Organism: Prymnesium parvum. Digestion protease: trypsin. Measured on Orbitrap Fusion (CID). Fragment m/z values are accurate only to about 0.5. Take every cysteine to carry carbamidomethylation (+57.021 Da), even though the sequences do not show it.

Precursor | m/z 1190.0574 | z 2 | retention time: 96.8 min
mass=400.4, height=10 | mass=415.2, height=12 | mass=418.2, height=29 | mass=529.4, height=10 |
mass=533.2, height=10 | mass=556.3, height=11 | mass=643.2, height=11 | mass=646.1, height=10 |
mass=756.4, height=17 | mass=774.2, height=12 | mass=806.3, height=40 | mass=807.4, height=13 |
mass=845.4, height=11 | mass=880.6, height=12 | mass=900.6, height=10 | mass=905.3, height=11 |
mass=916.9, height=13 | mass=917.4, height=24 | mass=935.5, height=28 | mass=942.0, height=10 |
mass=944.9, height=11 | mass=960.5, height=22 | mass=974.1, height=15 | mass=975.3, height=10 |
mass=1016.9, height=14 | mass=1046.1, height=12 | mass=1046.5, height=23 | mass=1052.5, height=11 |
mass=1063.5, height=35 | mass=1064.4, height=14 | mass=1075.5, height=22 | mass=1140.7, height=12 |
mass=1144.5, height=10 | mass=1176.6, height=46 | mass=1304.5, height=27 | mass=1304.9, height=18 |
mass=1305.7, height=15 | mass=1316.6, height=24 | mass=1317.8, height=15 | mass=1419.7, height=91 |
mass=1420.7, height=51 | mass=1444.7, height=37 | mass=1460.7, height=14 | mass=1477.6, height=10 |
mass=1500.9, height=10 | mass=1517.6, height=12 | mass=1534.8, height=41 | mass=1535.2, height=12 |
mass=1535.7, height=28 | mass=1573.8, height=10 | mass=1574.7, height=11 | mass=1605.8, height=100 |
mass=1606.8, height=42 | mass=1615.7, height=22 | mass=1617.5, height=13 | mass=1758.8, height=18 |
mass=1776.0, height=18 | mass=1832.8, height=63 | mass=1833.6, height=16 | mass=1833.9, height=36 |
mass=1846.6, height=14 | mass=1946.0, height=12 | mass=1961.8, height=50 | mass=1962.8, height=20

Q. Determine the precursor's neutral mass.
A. Take the m/z, subtract 1.00728, multiply what remains by 2, and you get 2378.100 Da.

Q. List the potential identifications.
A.
* SGMASIGGIADDKLQECLDEAAK	very strong

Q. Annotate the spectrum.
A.
* 418.2 = y4
* 533.2 = y5
* 806.3 = y7
* 935.5 = y8
* 1063.5 = y9
* 1176.6 = y10
* 1419.7 = y12
* 1534.8 = y13
* 1605.8 = y14
* 1832.8 = y17
* 916.9 = y17^2
* 1946.0 = y18
* 1016.9 = y19^2
* 1052.5 = y20^2
* 845.4 = b10
* 960.5 = b11
* 1075.5 = b12
* 1316.6 = b14
* 1444.7 = b15
* 1573.8 = b16
* 1961.8 = b19
* 1046.1 = b20^2
* 1046.5 = y9-NH3
* 1758.8 = y16-NH3
* 529.4 = b6-H2O
* 756.4 = b9-H2O
* 807.4 = y7+i
* 1064.4 = y9+i
* 1317.8 = b14+i
* 1420.7 = y12+i
* 1574.7 = b16+i
* 1606.8 = y14+i
* 1962.8 = b19+i

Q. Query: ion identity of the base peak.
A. The peak at m/z 1605.8 is the ion y14, which here means the last 14 residues (ADDKLQECLDEAAK), charge 1+.

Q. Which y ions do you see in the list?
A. y4, y5, y7, y8, y9, y10, y12, y13, y14, y17, y18, y19 and y20.

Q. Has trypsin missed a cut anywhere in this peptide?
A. Count: 1. Location: after K13.

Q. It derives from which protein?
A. Malonyl-CoA:ACP transacylase (MAT) domain-containing protein (AB1Y20_014142, A0AB34IFB6), residues 294 to 316.